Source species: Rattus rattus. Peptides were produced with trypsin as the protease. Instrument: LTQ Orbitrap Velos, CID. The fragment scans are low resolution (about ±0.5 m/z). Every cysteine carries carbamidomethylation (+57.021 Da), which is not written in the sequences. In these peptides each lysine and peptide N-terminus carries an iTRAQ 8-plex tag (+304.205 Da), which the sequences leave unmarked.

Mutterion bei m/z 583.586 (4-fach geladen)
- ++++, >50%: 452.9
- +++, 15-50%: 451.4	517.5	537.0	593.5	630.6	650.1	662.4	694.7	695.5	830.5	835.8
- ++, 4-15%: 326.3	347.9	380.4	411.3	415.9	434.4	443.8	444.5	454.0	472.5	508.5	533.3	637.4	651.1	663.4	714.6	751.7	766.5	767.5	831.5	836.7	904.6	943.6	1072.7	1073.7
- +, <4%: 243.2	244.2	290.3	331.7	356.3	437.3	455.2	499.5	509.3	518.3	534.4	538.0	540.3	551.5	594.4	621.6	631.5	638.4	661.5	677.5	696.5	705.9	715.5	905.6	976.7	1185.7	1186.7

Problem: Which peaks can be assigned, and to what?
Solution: 290.3 y2(2+), 347.9 y3(2+), 434.4 b1, 451.4 y1, 452.9 y5(2+), 472.5 b6(2+), 517.5 y6(2+), 533.3 b2, 534.4 b2 iso1, 537.0 b7(2+), 593.5 b8(2+), 630.6 y8(2+), 650.1 b9(2+), 662.4 b3, 663.4 b3 iso1, 677.5 y3-NH3, 694.7 y3 or y9(2+), 714.6 b10(2+), 751.7 y10(2+), 830.5 b5, 831.5 b5 iso1, 835.8 y12(2+), 904.6 y5, 905.6 y5 iso1, 943.6 b6, 1072.7 b7, 1073.7 b7 iso1, 1185.7 b8, 1186.7 b8 iso1

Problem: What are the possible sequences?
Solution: EVEPALELLEPIDQK, probability 99%

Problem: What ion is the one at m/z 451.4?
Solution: The annotation at m/z 451.4 is y1, which stands for the last residue (K), charge 1+.

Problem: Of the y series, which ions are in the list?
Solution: y1, y2, y3, y5, y6, y8, y10 and y12.

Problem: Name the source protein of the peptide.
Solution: Rab GDP dissociation inhibitor alpha (Gdi1, P50398, Rattus norvegicus), residues 365 to 379.